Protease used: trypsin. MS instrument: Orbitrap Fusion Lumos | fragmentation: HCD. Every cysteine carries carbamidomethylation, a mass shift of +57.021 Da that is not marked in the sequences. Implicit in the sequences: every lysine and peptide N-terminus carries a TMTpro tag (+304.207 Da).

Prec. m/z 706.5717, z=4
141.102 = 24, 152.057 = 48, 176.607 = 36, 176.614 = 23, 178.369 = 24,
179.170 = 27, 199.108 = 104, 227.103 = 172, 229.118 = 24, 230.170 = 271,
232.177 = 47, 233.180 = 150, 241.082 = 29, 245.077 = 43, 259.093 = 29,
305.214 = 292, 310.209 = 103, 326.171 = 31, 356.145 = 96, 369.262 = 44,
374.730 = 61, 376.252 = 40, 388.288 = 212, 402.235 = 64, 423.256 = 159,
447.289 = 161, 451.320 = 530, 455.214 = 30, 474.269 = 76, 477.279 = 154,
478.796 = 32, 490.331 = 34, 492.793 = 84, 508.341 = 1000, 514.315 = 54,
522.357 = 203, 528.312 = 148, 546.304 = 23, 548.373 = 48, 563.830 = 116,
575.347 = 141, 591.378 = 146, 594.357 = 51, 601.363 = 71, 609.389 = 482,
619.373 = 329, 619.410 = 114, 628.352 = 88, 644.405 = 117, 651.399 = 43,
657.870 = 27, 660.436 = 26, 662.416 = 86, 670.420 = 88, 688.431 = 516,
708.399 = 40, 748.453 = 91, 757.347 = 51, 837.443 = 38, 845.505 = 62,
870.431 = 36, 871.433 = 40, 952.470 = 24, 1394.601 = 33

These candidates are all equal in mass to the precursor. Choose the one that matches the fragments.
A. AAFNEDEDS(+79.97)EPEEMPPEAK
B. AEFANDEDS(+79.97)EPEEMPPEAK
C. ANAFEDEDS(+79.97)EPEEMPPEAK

(A)

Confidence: high, 99%
Fragment assignments: 305.214 = cleaved tag | 356.145 = internal EPE | 374.730 = y4++ | 376.252 = b1 | 423.256 = y5++ | 447.289 = b2 | 451.320 = y1 | 522.357 = y2 | 594.357 = b3 | 651.399 = y3 | 708.399 = b4 | 748.453 = y4 | 837.443 = b5 | 845.505 = y5 | 952.470 = b6 | 1394.601 = b10-H3PO4